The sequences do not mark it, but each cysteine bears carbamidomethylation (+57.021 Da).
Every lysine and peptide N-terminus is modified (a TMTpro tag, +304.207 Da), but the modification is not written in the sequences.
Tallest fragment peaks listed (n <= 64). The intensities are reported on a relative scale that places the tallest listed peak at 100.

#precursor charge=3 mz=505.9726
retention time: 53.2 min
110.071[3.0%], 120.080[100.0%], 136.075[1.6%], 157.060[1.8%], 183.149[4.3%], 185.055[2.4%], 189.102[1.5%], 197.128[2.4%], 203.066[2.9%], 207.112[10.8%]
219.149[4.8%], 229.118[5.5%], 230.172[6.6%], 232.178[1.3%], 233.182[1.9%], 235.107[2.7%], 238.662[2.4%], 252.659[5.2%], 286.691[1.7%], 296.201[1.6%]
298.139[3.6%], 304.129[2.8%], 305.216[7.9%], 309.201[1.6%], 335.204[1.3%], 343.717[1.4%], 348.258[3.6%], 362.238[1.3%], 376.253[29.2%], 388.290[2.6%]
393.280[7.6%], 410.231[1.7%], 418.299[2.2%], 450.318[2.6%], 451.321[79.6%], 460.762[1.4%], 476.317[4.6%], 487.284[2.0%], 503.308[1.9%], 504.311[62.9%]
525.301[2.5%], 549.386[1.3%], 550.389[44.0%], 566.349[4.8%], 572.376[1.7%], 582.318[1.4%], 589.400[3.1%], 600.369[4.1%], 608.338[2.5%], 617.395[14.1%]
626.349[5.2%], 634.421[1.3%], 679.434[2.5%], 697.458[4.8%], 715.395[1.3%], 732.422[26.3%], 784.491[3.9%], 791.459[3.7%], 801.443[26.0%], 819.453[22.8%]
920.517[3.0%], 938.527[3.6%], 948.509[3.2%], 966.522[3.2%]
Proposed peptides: {"AQLDSFVK": 0.99}
Modified residues: only the fixed ones
Formula: C57[13C]14H116N12[15N]4O19
Monoisotopic mass: 1514.8954 Da
Precursor error: +0.4 ppm
Explained intensity: 83%
Bond coverage: 7 of 7
Measured neutral mass: 1514.896 Da
What each peak is: immonium F (120.08), int. DS-H2O (185.06), int. DS (203.07), int. SF-CO (207.11), int. LD (229.12), int. SF (235.11), tag ion (305.22), a_1 (348.26), b_1 (376.25), y_1 (451.32), a_2 (476.32), b_2-NH3 (487.28), b_2 (504.31), y_2 (550.39), a_3 (589.40), b_3-NH3 (600.37), b_3 (617.40), y_3 (697.46), b_4-NH3 (715.40), b_4 (732.42), y_4 (784.49), a_5 (791.46), b_5-H2O (801.44), b_5 (819.45), a_6 (938.53), b_6-H2O (948.51), b_6 (966.52)

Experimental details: Material from Homo sapiens was analysed. Recorded for this sample: material: cells. The proteins underwent trypsin digestion. Fragmented by HCD.